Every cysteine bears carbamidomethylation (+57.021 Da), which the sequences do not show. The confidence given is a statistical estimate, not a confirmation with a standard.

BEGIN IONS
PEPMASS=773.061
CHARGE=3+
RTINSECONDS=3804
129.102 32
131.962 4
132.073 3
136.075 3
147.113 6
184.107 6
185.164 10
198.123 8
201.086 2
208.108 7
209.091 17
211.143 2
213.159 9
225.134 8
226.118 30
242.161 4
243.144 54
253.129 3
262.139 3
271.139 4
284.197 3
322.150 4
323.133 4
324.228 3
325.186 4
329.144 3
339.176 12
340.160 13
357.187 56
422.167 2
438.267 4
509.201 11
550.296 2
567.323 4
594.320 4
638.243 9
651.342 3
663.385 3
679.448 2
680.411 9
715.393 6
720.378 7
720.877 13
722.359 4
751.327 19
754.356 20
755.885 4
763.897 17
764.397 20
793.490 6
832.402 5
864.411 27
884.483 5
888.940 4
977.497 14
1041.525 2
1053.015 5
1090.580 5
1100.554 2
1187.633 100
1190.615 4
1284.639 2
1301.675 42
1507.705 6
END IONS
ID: VLAEQIGVPM(ox)YSEPDSKNPVK [90%]
Modified residues: oxidation on M10 | Intensity explained: 16% | Bond coverage: 8 of 20 | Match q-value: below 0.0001 | From protein: Signal recognition particle protein (ffh, A0A4Q5HGU5) | Species: Bacteroides intestinalis | Neutral mass: 2316.161 Da
Explained peaks: 129.10 y1-H2O, 136.08 immonium Y, 147.11 y1, 185.16 a2, 213.16 b2, 284.20 b3, 722.36 y13-CH4SO(2+), 754.36 y13(2+), 832.40 y15(2+), 884.48 y8, 888.94 y16(2+), 1053.02 y19(2+), 1100.55 y10, 1507.71 y13
Likely co-fragmented peptide: NKNPLIILESCDK, 2+, precursor 772.41. Ions: 243.14 b2, 262.14 y2, 357.19 b3, 422.17 y3, 509.20 y4, 567.32 b5, 638.24 y5, 680.41 b6, 751.33 y6, 793.49 b7, 864.41 y7, 977.50 y8, 1090.58 y9, 1187.63 y10, 1301.68 y11

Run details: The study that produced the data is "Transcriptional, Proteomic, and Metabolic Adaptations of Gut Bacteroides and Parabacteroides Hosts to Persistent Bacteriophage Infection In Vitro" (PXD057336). Digestion protease: trypsin. MS instrument: Orbitrap Exploris 480 | fragmentation: HCD.